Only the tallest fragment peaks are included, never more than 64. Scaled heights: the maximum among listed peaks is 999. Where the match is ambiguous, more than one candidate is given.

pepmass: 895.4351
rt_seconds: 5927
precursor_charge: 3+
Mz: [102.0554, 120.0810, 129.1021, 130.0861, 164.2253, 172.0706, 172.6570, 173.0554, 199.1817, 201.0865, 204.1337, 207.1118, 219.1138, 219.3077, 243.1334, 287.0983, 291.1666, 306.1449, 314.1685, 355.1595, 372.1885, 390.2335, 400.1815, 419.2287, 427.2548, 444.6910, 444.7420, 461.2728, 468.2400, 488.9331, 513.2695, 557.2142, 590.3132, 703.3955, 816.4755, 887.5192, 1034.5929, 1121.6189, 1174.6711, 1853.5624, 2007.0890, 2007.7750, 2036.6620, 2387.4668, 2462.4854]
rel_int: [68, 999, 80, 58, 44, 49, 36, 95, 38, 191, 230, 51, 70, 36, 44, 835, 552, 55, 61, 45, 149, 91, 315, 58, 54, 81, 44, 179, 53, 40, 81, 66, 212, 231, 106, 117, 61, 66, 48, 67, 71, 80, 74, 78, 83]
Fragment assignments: 102.0554 -> E immonium; 120.0810 -> F immonium; 129.1021 -> y1-H2O; 130.0861 -> y1-NH3; 172.0706 -> GN internal; 173.0554 -> b2; 201.0865 -> AE internal; 204.1337 -> y2; 219.1138 -> FA internal; 243.1334 -> IE internal; 287.0983 -> b3; 291.1666 -> y3; 306.1449 -> SFA internal; 314.1685 -> IEA internal; 372.1885 -> a4; 390.2335 -> y4; 400.1815 -> b4; 419.2287 -> SFAL internal; 427.2548 -> ALIE internal; 461.2728 -> y5; 513.2695 -> b5; 590.3132 -> y6; 703.3955 -> y7; 816.4755 -> y8; 887.5192 -> y9; 1034.5929 -> y10; 1121.6189 -> y11
Likeliest peptide: DGNIITGC[Carbamidomethyl]GAGAAEEFSFALIEAVSGK
ID confidence: 99%
Also possible: none in contention
PTMs: carbamidomethylation on C8
Molecular formula: C116H182N30O41S
Theoretical neutral mass: 2683.2799 Da
Mass error: +1.3 ppm
Explained intensity: 83%
Cleavages seen: 14 of 26
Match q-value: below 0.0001
Measured neutral mass: 2683.283 Da
Residues whose order the peaks leave open: D1-G2, T6-F16, G26-K27

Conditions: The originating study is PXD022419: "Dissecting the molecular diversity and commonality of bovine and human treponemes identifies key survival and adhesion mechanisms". Recorded for this sample: material: cell pellet. Proteins were proteolysed with trypsin. The experiment used Q Exactive as its mass spectrometer.